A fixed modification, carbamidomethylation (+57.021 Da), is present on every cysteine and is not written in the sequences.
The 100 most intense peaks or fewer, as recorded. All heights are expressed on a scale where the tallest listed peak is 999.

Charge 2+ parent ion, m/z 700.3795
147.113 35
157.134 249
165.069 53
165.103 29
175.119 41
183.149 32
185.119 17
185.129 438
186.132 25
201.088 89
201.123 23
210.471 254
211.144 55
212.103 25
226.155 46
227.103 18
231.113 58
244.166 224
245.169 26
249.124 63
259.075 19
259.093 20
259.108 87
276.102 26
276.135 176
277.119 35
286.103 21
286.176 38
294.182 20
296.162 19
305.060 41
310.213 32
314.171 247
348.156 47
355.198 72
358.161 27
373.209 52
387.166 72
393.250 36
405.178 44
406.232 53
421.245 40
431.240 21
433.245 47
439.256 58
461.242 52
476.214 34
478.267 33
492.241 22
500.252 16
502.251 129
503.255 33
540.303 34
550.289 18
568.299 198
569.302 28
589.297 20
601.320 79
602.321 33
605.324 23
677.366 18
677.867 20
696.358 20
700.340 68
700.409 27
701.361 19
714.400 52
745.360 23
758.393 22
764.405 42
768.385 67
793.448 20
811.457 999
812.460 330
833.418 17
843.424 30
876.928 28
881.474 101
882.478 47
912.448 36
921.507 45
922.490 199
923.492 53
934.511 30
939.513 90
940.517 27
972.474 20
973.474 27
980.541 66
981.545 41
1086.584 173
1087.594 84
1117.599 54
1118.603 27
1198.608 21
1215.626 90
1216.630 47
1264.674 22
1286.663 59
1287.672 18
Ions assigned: y1 +K 147.113 | y2 +P 244.166 | y3 +E 373.209 | y4 +E 502.251 | y5 +V 601.320 | y6 +L 714.400 | y7 +P 811.457 | y7^2 406.232 | y8 +Q 939.513 | y9 +F 1086.584 | y10 +E 1215.626 | y11 +A 1286.663 | b2 +LA 185.129 | b3 +E 314.171 | b4 +F 461.242 | b5 +Q 589.297 | y2-18 226.155 | y3-18 355.198 | y7-18 793.448 | y8-18 921.507 | y8-17 922.490 | y10-17 1198.608 | b3-18 296.162 | b8-17 881.474 | a2 157.134 | a3 286.176 | a4 433.245 | internal PL-28 183.149 | internal AE 201.088 | internal PL 211.144 | internal EP 227.103 | internal EF-28 249.124 | internal EE 259.093 | internal EF-18 259.108 | internal FQ 276.135 | internal EF 277.119 | internal PLV 310.213 | internal AEF 348.156 | internal VEE 358.161 | internal EFQ-18 387.166 | internal EFQ 405.178 | internal PLVE 439.256 | internal AEFQ 476.214 | internal PLVEE 568.299 | b2+i 186.132 | y2+i 245.169 | y4+i 503.255 | internal PLVEE+i 569.302 | y5+i 602.321 | y7+i 812.460 | b8-17+i 882.478 | y8-17+i 923.492 | y8+i 940.517 | y9+i 1087.594 | y10+i 1216.630 | y11+i 1287.672
Peptide call: LAEFQPLVEEPK
Conf.: 99%
Calculated mass: 1398.7395 Da | Precursor mass error: +3.5 ppm | Explained intensity: 77% | Bond coverage: 11 of 11 | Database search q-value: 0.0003 | Taxon: Mus musculus | Order taken from the database: none

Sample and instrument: The sample under study is from Mus musculus. Protein cleavage by trypsin. Spectra were recorded on Q Exactive HF using HCD fragmentation.